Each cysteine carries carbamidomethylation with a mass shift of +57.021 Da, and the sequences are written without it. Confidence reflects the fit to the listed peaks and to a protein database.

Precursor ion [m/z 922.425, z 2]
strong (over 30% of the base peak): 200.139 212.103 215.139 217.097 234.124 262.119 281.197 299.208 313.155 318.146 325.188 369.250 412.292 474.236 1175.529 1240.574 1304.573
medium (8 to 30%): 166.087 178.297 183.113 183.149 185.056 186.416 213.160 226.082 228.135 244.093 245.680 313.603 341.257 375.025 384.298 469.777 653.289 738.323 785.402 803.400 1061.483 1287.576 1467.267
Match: AKVIEDM[Oxidation]EENELNFF - 99%
Mods: oxidation on M7; Formula: C81H122N18O29S; Share of listed intensity explained: 38%; Backbone bonds with an ion: 9 of 14; Organism: Caenorhabditis elegans; Observed mass: 1842.835 Da; Order taken from the database: A1-K2, E5-M7, L12-N13
Peak identities:
313.155	y2
200.139	b2
1240.574	b11-CH4SO
299.208	b3
1304.573	b11
412.292	b4
1175.529	b10
281.197	b3-H2O
803.400	b7
1061.483	b9
384.298	a4
166.087	y1
341.257	int(KVI)
183.113	b2-NH3

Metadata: Organism of origin: Caenorhabditis elegans. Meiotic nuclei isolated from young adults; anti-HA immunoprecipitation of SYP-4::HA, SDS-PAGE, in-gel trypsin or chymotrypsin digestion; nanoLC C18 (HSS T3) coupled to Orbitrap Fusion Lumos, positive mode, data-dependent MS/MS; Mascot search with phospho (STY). The sample: strain: syp-4::ha(ie29); gfp::cosa-1(meIs8); genotype: HA-tagged SYP-4, GFP-tagged COSA-1; material: meiotic nuclei from germline; time: young adult (48 hours after L1); medium: peptone-enriched nematode growth medium with E. coli OP50; treatment: bait: anti-HA antibody (SYP-4::HA); extract: anti-HA immunoprecipitation, in-gel digestion. The peptides come from proteins digested with chymotrypsin.